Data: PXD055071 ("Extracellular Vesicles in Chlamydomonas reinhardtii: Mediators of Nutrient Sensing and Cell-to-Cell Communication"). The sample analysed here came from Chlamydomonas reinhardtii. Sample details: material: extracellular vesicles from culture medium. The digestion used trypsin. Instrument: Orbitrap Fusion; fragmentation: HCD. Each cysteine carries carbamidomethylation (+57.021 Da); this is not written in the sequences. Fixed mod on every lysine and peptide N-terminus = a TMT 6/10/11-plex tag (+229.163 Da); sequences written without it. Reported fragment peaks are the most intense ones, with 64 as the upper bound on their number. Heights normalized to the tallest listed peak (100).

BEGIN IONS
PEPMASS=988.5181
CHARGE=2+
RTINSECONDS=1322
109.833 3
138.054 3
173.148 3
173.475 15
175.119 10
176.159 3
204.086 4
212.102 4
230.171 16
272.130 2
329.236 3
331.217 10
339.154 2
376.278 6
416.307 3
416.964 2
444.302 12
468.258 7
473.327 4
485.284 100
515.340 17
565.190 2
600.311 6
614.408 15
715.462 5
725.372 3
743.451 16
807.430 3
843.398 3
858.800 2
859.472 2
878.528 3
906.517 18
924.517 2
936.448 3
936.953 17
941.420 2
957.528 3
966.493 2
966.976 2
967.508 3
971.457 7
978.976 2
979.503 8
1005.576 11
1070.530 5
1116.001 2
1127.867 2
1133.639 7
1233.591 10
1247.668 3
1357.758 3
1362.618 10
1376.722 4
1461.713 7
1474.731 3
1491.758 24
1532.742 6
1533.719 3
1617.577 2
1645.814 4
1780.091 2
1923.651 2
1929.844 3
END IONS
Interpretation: TLAVEYVQNEDPNVR
Conf.: 99%
Modifications: only the fixed ones | Monoisotopic mass: 1975.0214 Da | Precursor mass error: +0.1 ppm | Bond coverage: 12 of 14 | Taxon: Chlamydomonas reinhardtii | Order taken from the database: P12-V14
Assigned peaks: 175.119 -> y1, 212.102 -> internal-PN, 230.171 -> cleaved tag, 331.217 -> b1, 416.307 -> a2, 444.302 -> b2, 468.258 -> y4-NH3, 485.284 -> y4, 515.340 -> b3, 600.311 -> y5, 614.408 -> b4, 743.451 -> b5, 843.398 -> y7, 906.517 -> b6, 971.457 -> y8, 979.503 -> parent-H2O++, 1005.576 -> b7, 1070.530 -> y9, 1133.639 -> b8, 1233.591 -> y10, 1247.668 -> b9, 1362.618 -> y11, 1376.722 -> b10, 1461.713 -> y12, 1474.731 -> b11-NH3, 1491.758 -> b11, 1532.742 -> y13, 1645.814 -> y14